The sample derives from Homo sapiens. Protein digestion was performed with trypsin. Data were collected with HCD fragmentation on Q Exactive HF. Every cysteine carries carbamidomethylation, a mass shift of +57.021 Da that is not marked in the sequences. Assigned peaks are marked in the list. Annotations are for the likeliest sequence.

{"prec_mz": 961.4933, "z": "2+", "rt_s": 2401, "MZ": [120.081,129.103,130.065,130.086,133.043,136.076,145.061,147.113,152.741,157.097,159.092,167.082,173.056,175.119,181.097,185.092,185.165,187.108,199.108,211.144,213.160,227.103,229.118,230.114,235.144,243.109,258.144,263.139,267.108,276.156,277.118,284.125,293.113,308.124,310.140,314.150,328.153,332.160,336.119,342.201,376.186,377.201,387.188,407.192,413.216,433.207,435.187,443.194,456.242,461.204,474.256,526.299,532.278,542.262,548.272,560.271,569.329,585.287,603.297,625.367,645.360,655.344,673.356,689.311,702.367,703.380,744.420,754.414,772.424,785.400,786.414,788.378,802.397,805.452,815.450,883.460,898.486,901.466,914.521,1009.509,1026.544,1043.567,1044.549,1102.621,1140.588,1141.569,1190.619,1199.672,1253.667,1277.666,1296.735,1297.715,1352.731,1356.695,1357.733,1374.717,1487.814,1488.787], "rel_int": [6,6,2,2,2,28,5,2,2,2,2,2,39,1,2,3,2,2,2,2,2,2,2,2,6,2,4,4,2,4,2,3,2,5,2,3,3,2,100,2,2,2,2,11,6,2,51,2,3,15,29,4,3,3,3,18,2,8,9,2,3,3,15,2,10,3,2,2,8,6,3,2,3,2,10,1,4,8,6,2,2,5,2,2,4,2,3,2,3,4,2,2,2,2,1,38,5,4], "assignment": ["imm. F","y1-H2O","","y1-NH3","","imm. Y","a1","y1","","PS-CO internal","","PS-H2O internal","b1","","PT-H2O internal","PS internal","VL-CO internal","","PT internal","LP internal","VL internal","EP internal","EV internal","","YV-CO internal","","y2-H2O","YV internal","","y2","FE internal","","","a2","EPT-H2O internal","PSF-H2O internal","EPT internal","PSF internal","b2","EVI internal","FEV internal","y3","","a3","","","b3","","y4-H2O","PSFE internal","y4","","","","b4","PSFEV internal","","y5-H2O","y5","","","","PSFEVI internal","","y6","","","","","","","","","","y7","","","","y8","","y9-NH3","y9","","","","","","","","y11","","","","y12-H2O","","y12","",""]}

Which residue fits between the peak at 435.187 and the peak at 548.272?
The interval measures 113.085 and matches leucine or isoleucine (L/I), residue mass 113.084.

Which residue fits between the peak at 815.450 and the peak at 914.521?
Observed difference: 99.071. Matching residue: valine (V). Residue mass: 99.068.

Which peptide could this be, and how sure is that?
* (carb)-EYVLPSFEVIVEPTEK - fairly confident, 90%